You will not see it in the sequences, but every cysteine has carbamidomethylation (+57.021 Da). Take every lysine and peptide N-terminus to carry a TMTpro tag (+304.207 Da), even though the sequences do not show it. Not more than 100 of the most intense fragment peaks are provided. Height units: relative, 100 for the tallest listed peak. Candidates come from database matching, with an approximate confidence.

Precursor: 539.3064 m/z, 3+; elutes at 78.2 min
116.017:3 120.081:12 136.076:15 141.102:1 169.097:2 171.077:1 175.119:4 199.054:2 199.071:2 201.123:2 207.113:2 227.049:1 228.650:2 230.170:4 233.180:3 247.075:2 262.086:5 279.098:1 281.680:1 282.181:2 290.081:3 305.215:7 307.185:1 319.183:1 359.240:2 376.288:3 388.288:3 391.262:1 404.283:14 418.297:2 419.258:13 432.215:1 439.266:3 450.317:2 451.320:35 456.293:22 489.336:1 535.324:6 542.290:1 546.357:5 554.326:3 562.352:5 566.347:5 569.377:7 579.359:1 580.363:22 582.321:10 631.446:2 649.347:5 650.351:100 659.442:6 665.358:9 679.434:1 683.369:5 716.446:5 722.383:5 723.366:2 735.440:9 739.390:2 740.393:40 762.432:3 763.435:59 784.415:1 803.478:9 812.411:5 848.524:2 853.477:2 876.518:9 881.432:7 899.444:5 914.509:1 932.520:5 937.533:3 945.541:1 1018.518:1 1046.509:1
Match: VMDLICEK
P(correct): 99%
Competing matches: none in contention
Modifications: only the fixed ones | Monoisotopic mass: 1614.8970 Da | Precursor mass error: +0.2 ppm | Intensity explained: 60% | Protein: Ankyrin repeat and MYND domain containing 2 (Ankmy2, A0ABK0LW01) | Taxon: Rattus norvegicus | Measured neutral mass: 1614.897 Da | Order not fixed by the main ion series: none
Fragment assignments:
  451.320 y1
  580.363 y2
  740.393 y3
  853.477 y4
  404.283 b1
  535.324 b2
  650.351 b3
  763.435 b4
  876.518 b5
  562.352 y2-H2O
  281.680 y2-H2O 2+
  722.383 y3-H2O
  723.366 y3-NH3
  376.288 a1
  735.440 a4
  848.524 a5
  247.075 MD internal
  262.086 CE-CO internal
  290.081 CE internal
  305.215 tag ion

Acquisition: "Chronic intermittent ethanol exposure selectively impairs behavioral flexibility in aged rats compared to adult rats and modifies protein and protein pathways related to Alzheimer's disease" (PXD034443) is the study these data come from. The origin of the sample is Rattus norvegicus. Conditions of this sample: material: hippocampus; time: aged (70 weeks old at start); tmt mix: ethanol gavage and water gavage rats; fraction: 8. Proteolytic enzyme: trypsin. Spectra were acquired on Q Exactive HF.